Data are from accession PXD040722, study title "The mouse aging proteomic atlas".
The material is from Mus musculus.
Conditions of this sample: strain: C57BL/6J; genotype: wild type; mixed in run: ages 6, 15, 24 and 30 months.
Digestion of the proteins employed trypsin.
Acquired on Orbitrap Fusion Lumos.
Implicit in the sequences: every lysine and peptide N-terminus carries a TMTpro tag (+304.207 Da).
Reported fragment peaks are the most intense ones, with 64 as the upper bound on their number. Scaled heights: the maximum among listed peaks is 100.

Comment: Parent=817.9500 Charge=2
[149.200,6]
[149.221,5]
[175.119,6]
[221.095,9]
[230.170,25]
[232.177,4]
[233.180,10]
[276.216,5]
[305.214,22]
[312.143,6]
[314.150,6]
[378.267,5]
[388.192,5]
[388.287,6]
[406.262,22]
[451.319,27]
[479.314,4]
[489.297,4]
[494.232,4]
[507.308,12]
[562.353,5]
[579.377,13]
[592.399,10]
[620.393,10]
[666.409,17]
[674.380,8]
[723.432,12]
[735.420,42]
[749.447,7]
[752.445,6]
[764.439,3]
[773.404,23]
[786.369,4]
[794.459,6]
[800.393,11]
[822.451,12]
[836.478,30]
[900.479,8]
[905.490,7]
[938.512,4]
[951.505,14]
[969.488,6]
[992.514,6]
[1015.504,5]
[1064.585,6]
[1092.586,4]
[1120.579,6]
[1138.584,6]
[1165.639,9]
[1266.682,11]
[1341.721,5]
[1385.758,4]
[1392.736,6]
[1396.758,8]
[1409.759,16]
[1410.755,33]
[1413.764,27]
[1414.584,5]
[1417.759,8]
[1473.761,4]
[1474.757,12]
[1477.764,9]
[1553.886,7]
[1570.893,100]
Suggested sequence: TTLDSM[Oxidation]SQK (99%)
Elemental formula: C56[13C]14H121N13[15N]4O24S
Calculated monoisotopic mass: 1633.8842 Da
Explained intensity: 42%
Bonds covered: 8 of 8
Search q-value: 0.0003
Neutral mass: 1633.885 Da
Order not shown by the fragments: none
Labelled peaks:
- b4, 735.420
- y5-CH4SO, 836.478
- y1, 451.319
- intact tag, 305.214
- b1, 406.262
- y3, 666.409
- y6-CH4SO, 951.505
- y2, 579.377
- b5, 822.451
- b2, 507.308
- b3, 620.393
- a3, 592.399
- y8-CH4SO, 1165.639
- y5, 900.479
- y4-CH4SO, 749.447
- b6-CH4SO, 905.490
- b8-CH4SO, 1120.579
- a5, 794.459
- b7-CH4SO, 992.514
- y7-CH4SO, 1064.585
- b6, 969.488
- a1, 378.267
- y2-NH3, 562.353
- y6, 1015.504
- a2, 479.314
- b2-H2O, 489.297